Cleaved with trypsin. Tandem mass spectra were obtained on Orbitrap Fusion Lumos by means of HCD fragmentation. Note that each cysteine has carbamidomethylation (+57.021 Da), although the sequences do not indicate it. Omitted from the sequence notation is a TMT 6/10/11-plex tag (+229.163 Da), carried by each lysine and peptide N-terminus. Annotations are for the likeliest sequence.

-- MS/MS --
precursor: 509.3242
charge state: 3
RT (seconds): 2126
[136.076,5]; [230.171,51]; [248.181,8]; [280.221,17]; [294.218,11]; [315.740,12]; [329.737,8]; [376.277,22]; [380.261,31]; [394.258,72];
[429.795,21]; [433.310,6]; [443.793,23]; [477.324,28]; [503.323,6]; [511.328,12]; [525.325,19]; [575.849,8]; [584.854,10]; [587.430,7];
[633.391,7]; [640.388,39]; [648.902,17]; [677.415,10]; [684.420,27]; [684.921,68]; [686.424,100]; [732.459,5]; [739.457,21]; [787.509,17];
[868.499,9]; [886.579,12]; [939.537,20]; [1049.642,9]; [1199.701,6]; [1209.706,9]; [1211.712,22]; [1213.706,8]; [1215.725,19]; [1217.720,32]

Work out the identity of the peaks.
376.277 [y1 +K], 477.324 [y2 +T], 640.388 [y3 +Y], 739.457 [y4 +V], 868.499 [y5 +E], 939.537 [y6 +A], 587.430 [b1 +K], 294.218 [b1^2], 329.737 [b2^2 +A], 787.509 [b3 +E], 394.258 [b3^2], 886.579 [b4 +V], 443.793 [b4^2], 1049.642 [b5 +Y], 525.325 [b5^2], 575.849 [b6^2 +T], 503.323 [p-18^3], 136.076 [immonium Y], 230.171 [cleaved tag]

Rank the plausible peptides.
1) KAEVYTK 0.99

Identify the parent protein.
C-1-tetrahydrofolate synthase, cytoplasmic (H671_5g14786, A0A061HZ51), residues 860 to 866 (shared; other genes: 2).